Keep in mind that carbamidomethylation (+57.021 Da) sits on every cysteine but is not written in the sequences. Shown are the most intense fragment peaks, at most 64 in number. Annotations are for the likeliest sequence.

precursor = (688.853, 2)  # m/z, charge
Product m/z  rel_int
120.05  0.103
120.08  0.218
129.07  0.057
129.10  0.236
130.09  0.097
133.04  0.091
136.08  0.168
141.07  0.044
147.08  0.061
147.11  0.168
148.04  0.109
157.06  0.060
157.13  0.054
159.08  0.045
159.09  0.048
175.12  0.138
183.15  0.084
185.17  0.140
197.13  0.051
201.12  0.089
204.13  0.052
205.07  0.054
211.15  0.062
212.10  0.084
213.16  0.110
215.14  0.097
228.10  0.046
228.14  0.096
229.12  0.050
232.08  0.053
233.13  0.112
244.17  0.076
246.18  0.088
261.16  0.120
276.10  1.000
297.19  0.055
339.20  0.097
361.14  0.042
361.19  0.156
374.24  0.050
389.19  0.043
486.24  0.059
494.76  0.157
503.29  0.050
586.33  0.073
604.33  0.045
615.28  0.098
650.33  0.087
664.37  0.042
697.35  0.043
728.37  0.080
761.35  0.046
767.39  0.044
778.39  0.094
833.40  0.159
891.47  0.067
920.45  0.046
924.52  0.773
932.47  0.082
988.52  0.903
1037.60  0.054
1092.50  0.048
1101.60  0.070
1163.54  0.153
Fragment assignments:
147.11,y1
204.13,y2
261.16,y3
374.24,y4
503.29,y5
650.33,y6
778.39,y7
891.47,y8
988.52,y9
494.76,y9²⁺
1101.60,y10
129.07,b2
276.10,b3
389.19,b4
486.24,b5
129.10,y1-H2O
130.09,y1-NH3
586.33,y6-CH4SO
761.35,y7-NH3
924.52,y9-CH4SO
212.10,b3-CH4SO
361.19,a4
228.14,internal LGG
339.20,internal PLQ
615.28,internal PLQM[Oxidation]E
728.37,internal PLQM[Oxidation]EL
Top candidate: AGM[Oxidation]IPLQM[Oxidation]ELGGK
How sure: 99%
Mods: oxidation on M3 and oxidation on M8 | Explained intensity: 61% | Observed mass: 1375.691 Da

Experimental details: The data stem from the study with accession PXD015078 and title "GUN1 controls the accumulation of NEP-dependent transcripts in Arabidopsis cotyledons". The sample is from Arabidopsis thaliana. Sample details: strain: Col-0; genotype: wild type; material: seedlings (cotyledons); treatment: none (no lincomycin); time: 6 days after sowing; extract: soluble protein fraction. Enzyme: trypsin. Source instrument: Q Exactive.